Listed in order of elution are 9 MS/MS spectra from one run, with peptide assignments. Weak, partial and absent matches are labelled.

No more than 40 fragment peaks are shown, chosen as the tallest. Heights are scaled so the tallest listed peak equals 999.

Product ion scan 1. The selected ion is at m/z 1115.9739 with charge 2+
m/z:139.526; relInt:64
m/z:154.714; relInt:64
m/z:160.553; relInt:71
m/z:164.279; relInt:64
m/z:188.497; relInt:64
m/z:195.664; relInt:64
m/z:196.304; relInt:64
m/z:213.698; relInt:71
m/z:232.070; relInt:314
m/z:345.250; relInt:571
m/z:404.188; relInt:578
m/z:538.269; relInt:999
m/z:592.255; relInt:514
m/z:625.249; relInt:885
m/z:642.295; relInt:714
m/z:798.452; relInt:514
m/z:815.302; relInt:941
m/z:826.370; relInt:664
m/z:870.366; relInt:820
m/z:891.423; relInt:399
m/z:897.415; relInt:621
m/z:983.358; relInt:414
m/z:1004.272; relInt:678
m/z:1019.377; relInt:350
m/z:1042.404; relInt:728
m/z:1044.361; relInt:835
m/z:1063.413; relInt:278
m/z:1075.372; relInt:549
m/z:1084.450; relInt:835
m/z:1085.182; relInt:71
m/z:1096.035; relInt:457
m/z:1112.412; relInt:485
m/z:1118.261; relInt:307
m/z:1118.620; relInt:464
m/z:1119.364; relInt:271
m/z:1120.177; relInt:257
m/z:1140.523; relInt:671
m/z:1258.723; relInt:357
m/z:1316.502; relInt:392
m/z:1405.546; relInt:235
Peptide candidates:
- C[+57.0215]PVAM[+15.9949]EEADDTVAPSSTFC[+57.0215]K, 0.60
Matched peaks:
y5	642.295
b7-H2O	815.302
y7	826.370
y8	897.415
b9	1019.377
b12-H2O	1316.502
b13	1405.546

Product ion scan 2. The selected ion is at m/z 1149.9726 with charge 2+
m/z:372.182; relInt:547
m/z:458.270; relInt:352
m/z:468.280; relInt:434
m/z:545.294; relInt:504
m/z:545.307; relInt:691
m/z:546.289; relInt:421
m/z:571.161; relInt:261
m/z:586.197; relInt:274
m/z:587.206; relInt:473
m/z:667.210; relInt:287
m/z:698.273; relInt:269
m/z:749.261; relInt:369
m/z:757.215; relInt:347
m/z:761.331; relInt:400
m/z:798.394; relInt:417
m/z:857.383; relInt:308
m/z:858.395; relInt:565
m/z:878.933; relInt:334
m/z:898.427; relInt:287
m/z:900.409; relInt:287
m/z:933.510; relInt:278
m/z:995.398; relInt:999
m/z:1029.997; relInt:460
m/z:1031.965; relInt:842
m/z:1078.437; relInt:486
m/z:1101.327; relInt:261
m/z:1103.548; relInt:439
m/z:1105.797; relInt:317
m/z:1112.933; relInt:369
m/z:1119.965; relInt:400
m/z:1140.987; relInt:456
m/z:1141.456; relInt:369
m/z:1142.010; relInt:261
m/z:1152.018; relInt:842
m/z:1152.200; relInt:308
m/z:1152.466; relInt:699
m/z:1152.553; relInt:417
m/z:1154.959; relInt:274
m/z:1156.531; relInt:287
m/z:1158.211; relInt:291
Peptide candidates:
- FYC[+57.0215]DYC[+57.0215]DTYLTHDSPSVR, 0.90
Theoretical neutral mass: 2297.9358 Da
Intensity explained: 18%
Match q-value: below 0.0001
Matched peaks:
y4	458.270
y5	545.307
b4	586.197
b5	749.261
y14^2	857.383
y8	898.427
prec-H2O^2	1140.987
prec-NH3^2	1141.456

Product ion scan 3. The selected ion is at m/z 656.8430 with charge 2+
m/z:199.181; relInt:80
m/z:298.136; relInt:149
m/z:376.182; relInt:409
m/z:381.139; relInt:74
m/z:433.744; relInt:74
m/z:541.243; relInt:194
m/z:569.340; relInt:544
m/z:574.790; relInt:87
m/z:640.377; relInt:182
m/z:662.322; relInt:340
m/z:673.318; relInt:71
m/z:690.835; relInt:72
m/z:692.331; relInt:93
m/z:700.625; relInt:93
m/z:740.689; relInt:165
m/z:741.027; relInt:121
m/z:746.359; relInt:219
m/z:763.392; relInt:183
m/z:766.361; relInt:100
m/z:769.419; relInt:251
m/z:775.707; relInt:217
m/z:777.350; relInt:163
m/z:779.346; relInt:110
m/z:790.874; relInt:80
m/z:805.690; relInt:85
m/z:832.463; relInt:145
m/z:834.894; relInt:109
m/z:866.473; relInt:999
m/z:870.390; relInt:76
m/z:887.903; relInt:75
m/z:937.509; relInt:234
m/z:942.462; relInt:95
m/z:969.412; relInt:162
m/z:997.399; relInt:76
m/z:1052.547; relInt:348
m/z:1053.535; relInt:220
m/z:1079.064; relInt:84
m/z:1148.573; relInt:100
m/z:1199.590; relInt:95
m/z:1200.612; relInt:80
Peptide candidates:
- LFDAPEAPLPSR, 0.99
Theoretical neutral mass: 1311.6823 Da
Intensity explained: 39%
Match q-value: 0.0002
Matched peaks:
b3	376.182
y8^2	433.744
y5	569.340
y6	640.377
b6	673.318
y7	769.419
y8	866.473
y9	937.509

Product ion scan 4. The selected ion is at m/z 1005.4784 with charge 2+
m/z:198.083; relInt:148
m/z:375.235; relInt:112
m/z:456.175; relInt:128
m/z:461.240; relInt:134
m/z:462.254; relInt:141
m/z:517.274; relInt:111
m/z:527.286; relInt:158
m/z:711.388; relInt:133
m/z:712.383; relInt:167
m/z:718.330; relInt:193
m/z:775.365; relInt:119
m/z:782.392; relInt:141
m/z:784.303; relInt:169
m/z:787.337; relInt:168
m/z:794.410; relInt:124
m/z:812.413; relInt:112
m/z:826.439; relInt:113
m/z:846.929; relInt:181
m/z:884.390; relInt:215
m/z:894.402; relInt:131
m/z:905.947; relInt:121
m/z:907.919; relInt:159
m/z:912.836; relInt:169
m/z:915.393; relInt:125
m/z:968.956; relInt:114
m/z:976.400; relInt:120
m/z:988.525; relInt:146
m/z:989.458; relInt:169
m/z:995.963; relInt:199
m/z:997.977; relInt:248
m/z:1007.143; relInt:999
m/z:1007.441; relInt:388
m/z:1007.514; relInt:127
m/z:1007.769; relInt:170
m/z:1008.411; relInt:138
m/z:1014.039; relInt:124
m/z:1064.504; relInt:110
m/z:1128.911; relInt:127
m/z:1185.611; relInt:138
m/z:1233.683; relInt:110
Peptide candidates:
- ELYVQGGGDC[+57.0215]PEMSVGAIK, 0.60
- KQM[+15.9949]AVGSGLRFC[+57.0215]YYASR, 0.10
The evidence is split between these peptides.
Matched peaks for the leading candidate:
y17^2	884.390

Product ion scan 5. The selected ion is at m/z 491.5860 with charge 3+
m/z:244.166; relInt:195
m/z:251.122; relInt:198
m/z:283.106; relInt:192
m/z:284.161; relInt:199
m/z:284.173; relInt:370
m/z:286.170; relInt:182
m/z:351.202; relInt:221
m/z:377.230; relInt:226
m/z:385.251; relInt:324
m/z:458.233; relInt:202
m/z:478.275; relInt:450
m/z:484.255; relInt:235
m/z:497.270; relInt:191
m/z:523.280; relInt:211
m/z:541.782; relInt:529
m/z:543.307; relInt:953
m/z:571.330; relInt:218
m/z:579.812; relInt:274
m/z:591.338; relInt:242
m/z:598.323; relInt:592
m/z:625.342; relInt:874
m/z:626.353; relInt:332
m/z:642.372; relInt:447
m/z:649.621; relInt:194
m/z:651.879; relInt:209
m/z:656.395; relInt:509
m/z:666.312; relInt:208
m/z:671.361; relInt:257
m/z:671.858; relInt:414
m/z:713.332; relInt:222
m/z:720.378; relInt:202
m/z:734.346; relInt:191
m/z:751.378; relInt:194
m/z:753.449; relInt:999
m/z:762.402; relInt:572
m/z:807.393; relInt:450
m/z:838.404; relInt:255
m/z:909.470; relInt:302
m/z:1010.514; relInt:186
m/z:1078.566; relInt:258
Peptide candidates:
- MFIATFHFPHPK, 0.99
Theoretical neutral mass: 1471.7435 Da
Intensity explained: 26%
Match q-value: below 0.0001
Matched peaks:
y2	244.166
a2	251.122
y4	478.275
y5	625.342
y11^2	671.361
y11^2 13C	671.858
y6	762.402
y7	909.470
y8	1010.514

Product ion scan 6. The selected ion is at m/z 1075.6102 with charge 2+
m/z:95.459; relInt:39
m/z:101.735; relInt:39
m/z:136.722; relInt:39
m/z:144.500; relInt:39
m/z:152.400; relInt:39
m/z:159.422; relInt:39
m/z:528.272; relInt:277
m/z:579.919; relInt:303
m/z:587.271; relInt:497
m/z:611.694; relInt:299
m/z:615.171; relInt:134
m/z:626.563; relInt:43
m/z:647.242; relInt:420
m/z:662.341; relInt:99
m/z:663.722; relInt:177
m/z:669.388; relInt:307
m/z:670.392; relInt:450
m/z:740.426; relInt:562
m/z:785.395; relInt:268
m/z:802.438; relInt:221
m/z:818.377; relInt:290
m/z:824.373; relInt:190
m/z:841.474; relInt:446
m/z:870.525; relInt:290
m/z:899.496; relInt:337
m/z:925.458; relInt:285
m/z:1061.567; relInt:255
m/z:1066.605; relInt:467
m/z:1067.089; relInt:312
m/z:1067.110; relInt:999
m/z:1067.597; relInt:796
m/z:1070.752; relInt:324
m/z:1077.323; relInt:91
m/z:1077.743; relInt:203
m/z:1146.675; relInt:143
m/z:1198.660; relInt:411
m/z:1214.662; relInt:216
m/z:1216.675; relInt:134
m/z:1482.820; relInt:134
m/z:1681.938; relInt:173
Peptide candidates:
- QLVKPEQLPIYTAPPLQSK, 0.90
Theoretical neutral mass: 2149.2147 Da
Intensity explained: 31%
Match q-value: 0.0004
Matched peaks:
y6	669.388
y7	740.426
y8	841.474
prec-H2O^2	1066.605
prec-NH3^2	1067.110
b10	1146.675
y11	1214.662
y15	1681.938

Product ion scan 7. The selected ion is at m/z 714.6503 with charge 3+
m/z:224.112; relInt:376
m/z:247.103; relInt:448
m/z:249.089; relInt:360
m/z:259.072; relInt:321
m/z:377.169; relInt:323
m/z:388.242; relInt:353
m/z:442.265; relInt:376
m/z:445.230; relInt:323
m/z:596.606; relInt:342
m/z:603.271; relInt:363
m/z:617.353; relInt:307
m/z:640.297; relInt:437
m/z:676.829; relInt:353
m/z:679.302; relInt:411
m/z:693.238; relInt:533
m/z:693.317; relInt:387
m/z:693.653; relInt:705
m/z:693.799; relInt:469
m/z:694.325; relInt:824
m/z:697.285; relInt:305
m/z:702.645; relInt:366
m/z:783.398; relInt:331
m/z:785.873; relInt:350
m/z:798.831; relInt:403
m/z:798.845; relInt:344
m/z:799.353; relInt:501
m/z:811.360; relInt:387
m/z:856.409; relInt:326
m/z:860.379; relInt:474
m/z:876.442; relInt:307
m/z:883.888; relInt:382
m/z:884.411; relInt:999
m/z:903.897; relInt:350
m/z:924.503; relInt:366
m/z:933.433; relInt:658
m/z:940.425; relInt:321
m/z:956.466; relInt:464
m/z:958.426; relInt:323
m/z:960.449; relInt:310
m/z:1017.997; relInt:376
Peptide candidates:
- M[+15.9949]EVGIEDC[+57.0215]LHIEFEYNK, 0.60
Matched peaks:
a2	249.089
b2-H2O	259.072
y10^2	676.829
y12^2	798.845
y12^2 13C	799.353
y6-H2O	811.360
y15^2	933.433

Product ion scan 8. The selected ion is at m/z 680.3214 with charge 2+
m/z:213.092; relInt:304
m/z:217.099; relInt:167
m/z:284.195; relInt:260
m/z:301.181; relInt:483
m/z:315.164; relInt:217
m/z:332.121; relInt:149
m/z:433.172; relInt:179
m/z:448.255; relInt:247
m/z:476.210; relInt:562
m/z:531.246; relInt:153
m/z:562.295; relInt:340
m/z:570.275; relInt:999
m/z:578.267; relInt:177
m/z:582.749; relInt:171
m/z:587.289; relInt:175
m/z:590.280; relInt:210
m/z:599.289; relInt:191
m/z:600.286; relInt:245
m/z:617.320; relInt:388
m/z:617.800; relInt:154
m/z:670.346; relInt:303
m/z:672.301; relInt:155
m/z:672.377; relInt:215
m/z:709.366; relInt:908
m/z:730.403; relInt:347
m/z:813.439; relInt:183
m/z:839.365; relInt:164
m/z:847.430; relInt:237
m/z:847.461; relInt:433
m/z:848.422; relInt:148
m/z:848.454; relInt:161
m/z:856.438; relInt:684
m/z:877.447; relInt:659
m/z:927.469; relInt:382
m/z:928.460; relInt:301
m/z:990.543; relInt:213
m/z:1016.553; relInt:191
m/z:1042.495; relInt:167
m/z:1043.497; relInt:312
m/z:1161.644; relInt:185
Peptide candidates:
- YGPDAFFNFPGK, 0.99
Theoretical neutral mass: 1358.6295 Da
Intensity explained: 38%
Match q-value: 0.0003
Matched peaks:
y3	301.181
b4	433.172
y4	448.255
y5	562.295
y10^2	570.275
y11-NH3^2	590.280
y6	709.366
y7	856.438
y8	927.469
y9	1042.495

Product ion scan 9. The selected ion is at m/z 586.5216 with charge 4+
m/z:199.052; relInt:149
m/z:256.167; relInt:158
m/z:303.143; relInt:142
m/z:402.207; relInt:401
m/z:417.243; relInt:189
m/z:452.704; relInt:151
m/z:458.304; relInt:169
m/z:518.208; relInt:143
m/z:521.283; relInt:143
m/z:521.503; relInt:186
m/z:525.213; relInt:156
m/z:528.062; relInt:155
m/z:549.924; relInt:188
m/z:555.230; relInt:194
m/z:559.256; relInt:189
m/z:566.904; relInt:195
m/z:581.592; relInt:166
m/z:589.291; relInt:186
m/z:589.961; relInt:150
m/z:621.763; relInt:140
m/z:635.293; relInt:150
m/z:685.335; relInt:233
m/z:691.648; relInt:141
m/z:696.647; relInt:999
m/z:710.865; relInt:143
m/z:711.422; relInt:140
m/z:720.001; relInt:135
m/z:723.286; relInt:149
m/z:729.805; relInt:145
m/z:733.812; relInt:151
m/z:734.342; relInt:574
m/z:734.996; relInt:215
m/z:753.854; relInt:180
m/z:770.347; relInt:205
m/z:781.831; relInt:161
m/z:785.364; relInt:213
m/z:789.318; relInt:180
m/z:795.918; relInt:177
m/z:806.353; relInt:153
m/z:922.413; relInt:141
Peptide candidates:
- DEHEGETGNWFSPFIEALHK, 0.60
Matched peaks:
y9^2	521.283

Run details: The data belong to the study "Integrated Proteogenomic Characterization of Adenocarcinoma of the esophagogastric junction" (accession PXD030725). The sample was taken from Homo sapiens. The digesting enzyme was trypsin. Measured on autoflex.